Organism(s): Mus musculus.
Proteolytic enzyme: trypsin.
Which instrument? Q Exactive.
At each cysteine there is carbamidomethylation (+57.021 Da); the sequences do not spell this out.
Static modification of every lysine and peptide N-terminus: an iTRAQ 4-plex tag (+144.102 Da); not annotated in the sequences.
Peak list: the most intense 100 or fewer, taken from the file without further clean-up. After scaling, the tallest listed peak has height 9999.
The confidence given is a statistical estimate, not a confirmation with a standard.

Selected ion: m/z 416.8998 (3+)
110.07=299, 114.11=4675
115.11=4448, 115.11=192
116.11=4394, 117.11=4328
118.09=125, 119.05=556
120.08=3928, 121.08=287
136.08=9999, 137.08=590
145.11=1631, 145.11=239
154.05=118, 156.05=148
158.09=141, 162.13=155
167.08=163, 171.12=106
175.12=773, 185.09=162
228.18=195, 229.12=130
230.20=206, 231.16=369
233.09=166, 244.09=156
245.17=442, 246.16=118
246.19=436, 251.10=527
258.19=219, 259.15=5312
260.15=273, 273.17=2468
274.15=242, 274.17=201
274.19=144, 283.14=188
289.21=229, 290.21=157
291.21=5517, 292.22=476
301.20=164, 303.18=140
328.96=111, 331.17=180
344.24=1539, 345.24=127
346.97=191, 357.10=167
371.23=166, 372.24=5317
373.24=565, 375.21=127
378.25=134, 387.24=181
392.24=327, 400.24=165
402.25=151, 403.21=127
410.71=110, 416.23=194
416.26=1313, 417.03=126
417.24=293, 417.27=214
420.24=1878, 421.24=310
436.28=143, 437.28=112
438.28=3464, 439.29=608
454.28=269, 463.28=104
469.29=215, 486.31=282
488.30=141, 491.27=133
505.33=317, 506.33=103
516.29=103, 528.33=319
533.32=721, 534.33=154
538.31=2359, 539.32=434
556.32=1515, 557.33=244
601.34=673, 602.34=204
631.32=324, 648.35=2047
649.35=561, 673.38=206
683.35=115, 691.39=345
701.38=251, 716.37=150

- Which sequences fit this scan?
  {"QFLDYFK": "99%"}

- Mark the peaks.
  136.08 Imm-Y; 291.21 y1; 114.11 reporter; 115.11 reporter; 116.11 reporter; 117.11 reporter; 120.08 Imm-F; 438.28 y2; 273.17 b1; 648.35 b4; 420.24 b2; 145.11 whole tag; 533.32 b3; 439.29 y2 isotope; 137.08 Imm-Y isotope; 649.35 b4 isotope; 292.22 y1 isotope; 245.17 a1; 392.24 a2; 631.32 b4-NH3; 505.33 a3; 421.24 b2 isotope; 121.08 Imm-F isotope; 274.17 b1 isotope; 115.11 reporter; 534.33 b3 isotope; 716.37 y4; 274.19 y1-NH3; 229.12 internal LD; 403.21 b2-NH3; 516.29 b3-NH3; 506.33 a3 isotope

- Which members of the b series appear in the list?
  b1, b2, b3 and b4.

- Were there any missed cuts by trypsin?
  No site was missed.

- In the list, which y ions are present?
  y1, y2 and y4.